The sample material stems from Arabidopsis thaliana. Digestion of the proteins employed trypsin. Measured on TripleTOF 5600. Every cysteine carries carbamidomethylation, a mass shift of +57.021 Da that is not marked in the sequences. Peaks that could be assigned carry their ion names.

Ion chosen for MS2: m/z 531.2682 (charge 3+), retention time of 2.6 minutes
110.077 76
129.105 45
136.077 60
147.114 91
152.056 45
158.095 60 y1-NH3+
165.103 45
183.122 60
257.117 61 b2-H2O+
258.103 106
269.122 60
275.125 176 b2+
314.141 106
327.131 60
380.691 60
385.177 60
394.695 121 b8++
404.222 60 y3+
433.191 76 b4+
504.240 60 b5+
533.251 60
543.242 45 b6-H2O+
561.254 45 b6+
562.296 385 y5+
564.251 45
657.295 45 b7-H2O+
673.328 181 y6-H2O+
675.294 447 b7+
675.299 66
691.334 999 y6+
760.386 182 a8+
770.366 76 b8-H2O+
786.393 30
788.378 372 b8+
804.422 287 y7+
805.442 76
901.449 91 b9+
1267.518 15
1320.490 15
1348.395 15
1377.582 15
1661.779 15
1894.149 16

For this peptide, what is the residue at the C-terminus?
R = arginine.

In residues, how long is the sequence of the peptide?
Length: 15 residues.

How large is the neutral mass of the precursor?
By the relation M = (m/z − 1.00728) × 3, M is 1590.783 Da.

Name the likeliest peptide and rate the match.
HHSAAGNLIESATQR, very strong

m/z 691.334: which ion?
It is y6+ at m/z 691.334: the last 6 residues (ESATQR), charge 1+.

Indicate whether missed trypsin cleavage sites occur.
No.